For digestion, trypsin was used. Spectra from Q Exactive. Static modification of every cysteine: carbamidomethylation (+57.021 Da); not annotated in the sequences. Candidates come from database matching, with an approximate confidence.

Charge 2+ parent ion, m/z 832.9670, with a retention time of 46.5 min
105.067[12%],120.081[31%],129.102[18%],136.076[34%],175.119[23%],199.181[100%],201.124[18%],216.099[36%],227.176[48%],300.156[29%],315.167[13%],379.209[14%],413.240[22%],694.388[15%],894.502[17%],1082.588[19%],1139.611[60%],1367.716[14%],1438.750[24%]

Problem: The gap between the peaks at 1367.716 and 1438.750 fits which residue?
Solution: The peaks are 71.034 apart, matching alanine (A) with residue mass 71.037.

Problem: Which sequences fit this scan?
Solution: LIADLGSTSITTLGFR
Probability: 99%

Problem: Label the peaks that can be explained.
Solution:
ion	m/z
y1	175.12
y3	379.21
y6	694.39
y8	894.50
y10	1082.59
y11	1139.61
y13	1367.72
y14	1438.75
b2	227.18
b4	413.24
a2	199.18
int(SI)	201.12
int(IAD)	300.16
Imm-F	120.08

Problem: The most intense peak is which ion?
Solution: m/z 199.181 represents a2, namely the first 2 residues (LI), charge 1+, minus CO.

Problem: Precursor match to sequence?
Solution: With a calculated m/z of 832.9645, the error comes to +3.0 ppm.